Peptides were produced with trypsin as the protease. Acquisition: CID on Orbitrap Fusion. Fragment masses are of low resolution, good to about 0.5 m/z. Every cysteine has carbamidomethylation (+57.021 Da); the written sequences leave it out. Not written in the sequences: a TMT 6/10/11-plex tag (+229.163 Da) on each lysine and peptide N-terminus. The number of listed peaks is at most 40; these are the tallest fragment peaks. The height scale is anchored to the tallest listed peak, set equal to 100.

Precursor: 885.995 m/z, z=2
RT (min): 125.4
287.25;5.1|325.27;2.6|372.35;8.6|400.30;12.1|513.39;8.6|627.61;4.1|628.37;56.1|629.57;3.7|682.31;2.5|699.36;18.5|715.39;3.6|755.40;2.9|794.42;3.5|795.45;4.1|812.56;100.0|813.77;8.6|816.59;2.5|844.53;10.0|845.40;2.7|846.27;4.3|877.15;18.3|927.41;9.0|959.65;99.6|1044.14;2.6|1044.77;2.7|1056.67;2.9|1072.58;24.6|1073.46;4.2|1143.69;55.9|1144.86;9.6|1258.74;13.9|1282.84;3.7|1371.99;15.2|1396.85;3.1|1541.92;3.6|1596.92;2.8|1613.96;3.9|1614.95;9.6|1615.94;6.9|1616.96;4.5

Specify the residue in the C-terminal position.
R = arginine.

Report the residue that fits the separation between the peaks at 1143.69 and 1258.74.
The step is 115.05; aspartate (D) has residue mass 115.03 and matches it.

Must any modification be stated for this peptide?
No, nothing to report.

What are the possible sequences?
GIIDSEDLPLNISR, high

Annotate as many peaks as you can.
287.25 b1; 372.35 a2; 400.30 b2; 513.39 b3; 628.37 b4; 699.36 y6; 715.39 b5; 794.42 y7-H2O; 795.45 y7-NH3; 812.56 y7; 816.59 a6; 844.53 b6; 845.40 b6 13C; 877.15 prec-H2O²⁺; 927.41 y8; 959.65 b7; 1056.67 y9; 1072.58 b8; 1073.46 b8 13C; 1143.69 y10; 1144.86 y10 13C; 1258.74 y11; 1282.84 b10; 1396.85 b11; 1596.92 b13

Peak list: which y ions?
y6, y7, y8, y9, y10 and y11.

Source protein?
Heat shock cognate protein 80 (PAPYR_10230, A0ABQ8UAM0), residues 364 to 377; the same sequence is also encoded elsewhere (other genes: 1).